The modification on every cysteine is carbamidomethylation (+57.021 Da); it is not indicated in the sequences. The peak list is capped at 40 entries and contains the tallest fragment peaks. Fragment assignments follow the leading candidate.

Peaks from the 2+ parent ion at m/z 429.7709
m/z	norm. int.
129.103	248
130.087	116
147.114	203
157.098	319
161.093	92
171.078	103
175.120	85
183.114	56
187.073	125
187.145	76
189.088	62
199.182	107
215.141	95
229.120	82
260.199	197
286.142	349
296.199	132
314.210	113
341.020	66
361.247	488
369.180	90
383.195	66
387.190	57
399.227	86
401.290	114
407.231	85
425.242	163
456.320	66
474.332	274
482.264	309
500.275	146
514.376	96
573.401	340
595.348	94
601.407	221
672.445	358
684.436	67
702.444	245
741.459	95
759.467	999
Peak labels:
147.114	y1 +K
260.199	y2 +I
361.247	y3 +T
474.332	y4 +I
573.401	y5 +V
702.444	y6 +Q[Deamidated]
759.467	y7 +G
157.098	b2 +VG
286.142	b3 +Q[Deamidated]
130.087	y1-NH3
456.320	y4-H2O
684.436	y6-H2O
741.459	y7-H2O
129.103	a2
187.073	int(GQ[Deamidated])
187.145	int(IT-CO)
215.141	int(IT)
229.120	int(Q[Deamidated]V)
296.199	int(VIT-H2O)
314.210	int(VIT)
399.227	int(GQ[Deamidated]VI)
Peptide call: VGQ[Deamidated]VITIK
Confidence in the match: 99%
Molecular formula: C39H71N9O12
Precursor error: +5.8 ppm
Explained intensity: 67%
Source protein: Acetyl-coenzyme A thioesterase (ACOT12, Q8WYK0)
Position in protein: 67-74
Species: Homo sapiens
Precursor neutral mass: 857.527 Da

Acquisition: The sample was taken from Homo sapiens. Enzyme: trypsin. The data were collected using HCD fragmentation.